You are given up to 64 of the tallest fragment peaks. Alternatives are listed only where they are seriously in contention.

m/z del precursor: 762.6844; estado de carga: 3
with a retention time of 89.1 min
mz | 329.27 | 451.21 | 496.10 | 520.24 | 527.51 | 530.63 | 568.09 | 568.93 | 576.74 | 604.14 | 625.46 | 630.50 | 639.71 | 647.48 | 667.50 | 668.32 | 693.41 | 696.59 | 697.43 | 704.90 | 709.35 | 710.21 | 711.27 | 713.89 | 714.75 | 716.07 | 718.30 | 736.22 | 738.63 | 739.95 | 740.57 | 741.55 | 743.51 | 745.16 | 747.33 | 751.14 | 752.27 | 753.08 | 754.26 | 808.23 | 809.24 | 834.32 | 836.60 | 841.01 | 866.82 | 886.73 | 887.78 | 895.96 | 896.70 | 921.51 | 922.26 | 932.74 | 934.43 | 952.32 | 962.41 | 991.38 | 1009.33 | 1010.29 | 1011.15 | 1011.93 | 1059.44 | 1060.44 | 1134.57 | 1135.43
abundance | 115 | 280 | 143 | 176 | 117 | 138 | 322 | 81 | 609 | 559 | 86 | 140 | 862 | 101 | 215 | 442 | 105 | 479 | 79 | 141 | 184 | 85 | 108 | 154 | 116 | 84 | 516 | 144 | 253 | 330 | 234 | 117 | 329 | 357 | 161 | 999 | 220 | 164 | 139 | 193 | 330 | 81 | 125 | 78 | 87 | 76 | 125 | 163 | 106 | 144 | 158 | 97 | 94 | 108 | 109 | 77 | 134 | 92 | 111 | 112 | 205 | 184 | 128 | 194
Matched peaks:
329.27  y3 +PGR
496.10  y4 +S(ph)
751.14  y7 +PGT
808.23  y8 +G
952.32  y10 +GS
1009.33  y11 +G
1059.44  b6
668.32  b9(2+) +FAG
696.59  b10(2+) +G
739.95  b11(2+) +S
895.96  b15(2+)
991.38  y11-18
886.73  b15-18(2+)
1010.29  y11 M+1
Suggested sequence: (tmtpro)-ISDYFEFAGGSGPGTS(ph)PGR
How sure: 0.95
Mods: a TMTpro tag on the N-terminus and phosphorylation on S16; Elemental formula: C92[13C]7H146N23[15N]2O35P; Calculated monoisotopic mass: 2285.0326 Da; Error: -0.6 ppm; Bonds covered: 8 of 18; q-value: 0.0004; Protein's organism: Mus musculus; Observed mass: 2285.031 Da

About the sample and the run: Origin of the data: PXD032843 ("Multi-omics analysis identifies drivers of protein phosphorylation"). Organism of origin: Mus musculus. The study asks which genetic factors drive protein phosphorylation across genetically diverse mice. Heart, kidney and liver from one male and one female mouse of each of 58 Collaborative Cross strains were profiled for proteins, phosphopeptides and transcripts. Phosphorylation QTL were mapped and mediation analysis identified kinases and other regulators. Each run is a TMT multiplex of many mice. Sample details: strain: Collaborative Cross strains (mixed in multiplex); material: kidney; treatment: fasted 6 hours; extract: Fe-NTA phosphopeptide enrichment; multiplexed samples: male and female mice of 58 Collaborative Cross strains plus pooled reference. The peptides come from proteins digested with trypsin. Fragmentation: CID. Expect fragment mass errors of up to 0.5 m/z.